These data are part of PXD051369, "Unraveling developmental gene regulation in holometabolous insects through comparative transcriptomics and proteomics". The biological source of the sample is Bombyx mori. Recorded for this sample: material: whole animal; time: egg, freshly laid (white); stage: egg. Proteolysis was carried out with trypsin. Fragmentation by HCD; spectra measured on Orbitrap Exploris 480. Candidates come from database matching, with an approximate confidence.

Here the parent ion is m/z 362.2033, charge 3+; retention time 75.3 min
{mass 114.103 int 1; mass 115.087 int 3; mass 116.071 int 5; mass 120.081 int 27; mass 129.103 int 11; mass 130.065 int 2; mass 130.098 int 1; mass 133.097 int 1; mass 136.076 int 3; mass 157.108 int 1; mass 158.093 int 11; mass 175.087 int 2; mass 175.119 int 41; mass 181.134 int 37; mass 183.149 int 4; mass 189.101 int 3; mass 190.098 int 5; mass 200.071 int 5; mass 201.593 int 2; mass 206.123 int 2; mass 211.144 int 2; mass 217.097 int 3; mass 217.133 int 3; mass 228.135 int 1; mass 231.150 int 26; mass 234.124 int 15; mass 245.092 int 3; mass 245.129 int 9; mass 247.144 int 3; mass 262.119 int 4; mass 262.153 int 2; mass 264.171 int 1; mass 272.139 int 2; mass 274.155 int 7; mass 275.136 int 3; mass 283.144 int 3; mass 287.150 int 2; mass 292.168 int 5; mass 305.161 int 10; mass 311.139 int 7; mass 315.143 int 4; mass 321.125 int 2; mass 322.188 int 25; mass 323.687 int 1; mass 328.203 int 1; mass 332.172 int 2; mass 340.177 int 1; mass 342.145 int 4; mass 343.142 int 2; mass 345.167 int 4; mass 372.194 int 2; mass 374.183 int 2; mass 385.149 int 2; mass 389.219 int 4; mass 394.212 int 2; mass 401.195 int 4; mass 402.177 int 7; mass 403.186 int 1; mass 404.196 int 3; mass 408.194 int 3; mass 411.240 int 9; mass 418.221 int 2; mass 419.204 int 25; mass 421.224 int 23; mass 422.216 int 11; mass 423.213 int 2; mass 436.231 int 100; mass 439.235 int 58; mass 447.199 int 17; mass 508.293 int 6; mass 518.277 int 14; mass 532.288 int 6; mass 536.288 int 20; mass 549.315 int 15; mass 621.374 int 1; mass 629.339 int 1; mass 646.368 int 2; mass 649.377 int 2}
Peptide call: KYFPLNFR (very high)
PTMs: none; Theoretical neutral mass: 1083.5866 Da; Explained intensity: 71%; Cleavages seen: 6 of 7
Annotated peaks: y1 at 175.119, y2 at 322.188, y3 at 436.231, y4 at 549.315, y5 at 646.368, y5++ at 323.687, b2 at 292.168, b3 at 439.235, b4 at 536.288, b5 at 649.377, y1-H2O at 157.108, y1-NH3 at 158.093, y2-NH3 at 305.161, y3-H2O at 418.221, y3-NH3 at 419.204, y4-NH3 at 532.288, y5-NH3 at 629.339, b2-H2O at 274.155, b2-NH3 at 275.136, b3-H2O at 421.224, b4-H2O at 518.277, a2 at 264.171, a3 at 411.240, a4 at 508.293, a5 at 621.374, int. PL-CO at 183.149, int. PL at 211.144, int. FP-CO at 217.133, int. LN at 228.135, int. NF-CO at 234.124, int. FP at 245.129, int. NF at 262.119, int. YF-CO at 283.144, int. YF at 311.139, int. YFP at 408.194, Imm-F at 120.081, Imm-Y at 136.076